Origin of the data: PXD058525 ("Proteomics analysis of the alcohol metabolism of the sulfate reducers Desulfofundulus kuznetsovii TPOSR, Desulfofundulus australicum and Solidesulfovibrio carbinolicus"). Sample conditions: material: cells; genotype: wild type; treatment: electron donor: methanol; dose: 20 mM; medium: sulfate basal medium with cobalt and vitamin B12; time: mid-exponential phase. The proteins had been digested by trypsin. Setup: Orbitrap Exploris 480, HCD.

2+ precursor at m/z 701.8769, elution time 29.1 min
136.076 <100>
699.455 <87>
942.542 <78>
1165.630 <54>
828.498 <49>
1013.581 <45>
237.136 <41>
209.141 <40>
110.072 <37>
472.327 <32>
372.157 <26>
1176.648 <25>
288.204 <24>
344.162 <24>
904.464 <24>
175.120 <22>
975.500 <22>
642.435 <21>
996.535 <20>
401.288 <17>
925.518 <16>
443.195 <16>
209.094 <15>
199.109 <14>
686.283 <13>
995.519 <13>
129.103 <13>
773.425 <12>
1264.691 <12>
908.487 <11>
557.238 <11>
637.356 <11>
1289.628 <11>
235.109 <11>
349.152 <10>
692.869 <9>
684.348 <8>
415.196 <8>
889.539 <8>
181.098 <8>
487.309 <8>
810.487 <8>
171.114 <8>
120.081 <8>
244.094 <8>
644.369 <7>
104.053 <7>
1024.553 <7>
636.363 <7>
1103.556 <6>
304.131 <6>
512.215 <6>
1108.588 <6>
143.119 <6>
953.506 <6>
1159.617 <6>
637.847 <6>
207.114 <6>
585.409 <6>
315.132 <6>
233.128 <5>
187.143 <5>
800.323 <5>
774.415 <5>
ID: EPYANEGGIAILR (firm, 99%)
PTMs: none
Error: +10.0 ppm
Observed mass: 1401.739 Da
Residues the ladder does not order: none
Peak assignments:
| m/z | ion |
|---|---|
| 136.076 | imm Y |
| 143.119 | GI-CO internal |
| 171.114 | GI internal |
| 175.120 | y1 |
| 199.109 | a2 |
| 207.114 | YA-CO internal |
| 209.094 | b2-H2O |
| 235.109 | YA internal |
| 244.094 | NE internal |
| 288.204 | y2 |
| 315.132 | ANE internal |
| 349.152 | YAN internal |
| 372.157 | b3-H2O |
| 401.288 | y3 |
| 443.195 | b4-H2O |
| 472.327 | y4 |
| 557.238 | b5-H2O |
| 585.409 | y5 |
| 637.356 | y12++ |
| 642.435 | y6 |
| 686.283 | b6-H2O |
| 692.869 | parent-H2O++ |
| 699.455 | y7 |
| 800.323 | b8-H2O |
| 810.487 | y8-H2O |
| 828.498 | y8 |
| 925.518 | y9-NH3 |
| 942.542 | y9 |
| 1013.581 | y10 |
| 1159.617 | y11-NH3 |
| 1176.648 | y11 |
Probable second peptide in the scan: HVGLSGDVVYTVR (2+), giving b2 237.136, y8 908.487, y9 995.519, y11 1165.630, y12 1264.691